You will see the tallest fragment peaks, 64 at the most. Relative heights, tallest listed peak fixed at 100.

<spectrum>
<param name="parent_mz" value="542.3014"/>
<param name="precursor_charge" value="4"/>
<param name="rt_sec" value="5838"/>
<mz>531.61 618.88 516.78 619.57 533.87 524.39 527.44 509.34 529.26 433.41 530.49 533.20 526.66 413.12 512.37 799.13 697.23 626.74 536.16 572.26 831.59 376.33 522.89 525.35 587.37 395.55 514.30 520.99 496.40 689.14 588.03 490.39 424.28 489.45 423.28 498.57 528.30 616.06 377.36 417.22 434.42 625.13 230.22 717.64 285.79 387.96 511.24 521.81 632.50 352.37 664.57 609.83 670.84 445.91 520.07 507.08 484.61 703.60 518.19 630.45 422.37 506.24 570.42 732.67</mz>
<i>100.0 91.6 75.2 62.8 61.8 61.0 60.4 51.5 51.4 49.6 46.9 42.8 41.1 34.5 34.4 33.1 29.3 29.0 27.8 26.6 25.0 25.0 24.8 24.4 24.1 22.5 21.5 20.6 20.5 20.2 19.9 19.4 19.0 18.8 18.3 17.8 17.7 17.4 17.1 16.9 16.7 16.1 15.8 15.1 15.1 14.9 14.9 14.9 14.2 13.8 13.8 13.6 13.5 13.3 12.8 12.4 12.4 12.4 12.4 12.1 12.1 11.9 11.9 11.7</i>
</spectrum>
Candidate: [TMT6plex]-SIMAAAGVPVVEGYHGK[TMT6plex] and a sodium ion in place of a proton (+21.982 Da), position not fixed by the fragments, good, 90%
Taxon: Mus musculus
Neutral mass: 2165.176 Da
Matched peaks:
* 618.88 = y9(2+)
* 433.41 = y2
* 413.12 = y9(3+)
* 512.37 = y13(3+)
* 799.13 = b14(2+)
* 697.23 = y11(2+)
* 831.59 = b7
* 376.33 = y1
* 514.30 = b9(2+)
* 689.14 = b12(2+)
* 434.42 = y2 iso1
* 717.64 = b13(2+)
* 632.50 = b4
* 703.60 = b5
* 570.42 = y3 or y8(2+)
* 732.67 = y12(2+)

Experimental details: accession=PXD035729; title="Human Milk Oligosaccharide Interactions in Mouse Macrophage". The biological material was derived from Mus musculus. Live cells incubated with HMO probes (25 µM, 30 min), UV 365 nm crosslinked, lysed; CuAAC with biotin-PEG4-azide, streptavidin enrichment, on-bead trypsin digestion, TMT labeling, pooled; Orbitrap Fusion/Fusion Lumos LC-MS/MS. Protease for the digest: trypsin. Frag. method: CID. The fragment scans are low resolution (about ±0.5 m/z).